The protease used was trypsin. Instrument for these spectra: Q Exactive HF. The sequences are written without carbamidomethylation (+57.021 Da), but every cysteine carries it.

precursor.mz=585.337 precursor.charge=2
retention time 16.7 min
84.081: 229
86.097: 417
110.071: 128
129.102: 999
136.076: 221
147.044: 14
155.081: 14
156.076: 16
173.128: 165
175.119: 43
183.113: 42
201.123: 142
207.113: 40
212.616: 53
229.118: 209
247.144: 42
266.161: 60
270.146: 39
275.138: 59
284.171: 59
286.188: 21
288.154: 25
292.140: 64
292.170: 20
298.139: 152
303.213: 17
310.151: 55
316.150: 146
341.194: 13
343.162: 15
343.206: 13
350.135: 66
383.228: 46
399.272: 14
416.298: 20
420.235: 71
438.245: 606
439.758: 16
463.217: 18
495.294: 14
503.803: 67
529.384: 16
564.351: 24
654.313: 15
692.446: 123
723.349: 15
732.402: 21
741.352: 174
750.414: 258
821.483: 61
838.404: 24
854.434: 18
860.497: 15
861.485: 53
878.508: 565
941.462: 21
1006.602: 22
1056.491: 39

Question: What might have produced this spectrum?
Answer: YKGEYILRK
Conf.: 99%
Other contenders: none found

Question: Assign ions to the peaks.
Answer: immonium K-NH3 84.081, immonium L/I 86.097, y1-H2O 129.102, immonium Y 136.076, b2-NH3 275.138, y2-NH3 286.188, b2 292.170, y2 303.213, internal GEY 350.135, y3-NH3 399.272, y3 416.298, y7^2 439.758, internal GEYI 463.217, y8-NH3^2 495.294, y8^2 503.803, y4 529.384, y5 692.446, y6 821.483, y7-H2O 860.497, y7-NH3 861.485, y7 878.508, y8 1006.602

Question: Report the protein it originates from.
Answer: Large ribosomal subunit protein uL6 (rplF, A0A1I7NCS5, Hyphomicrobium facile), residues 167 to 175.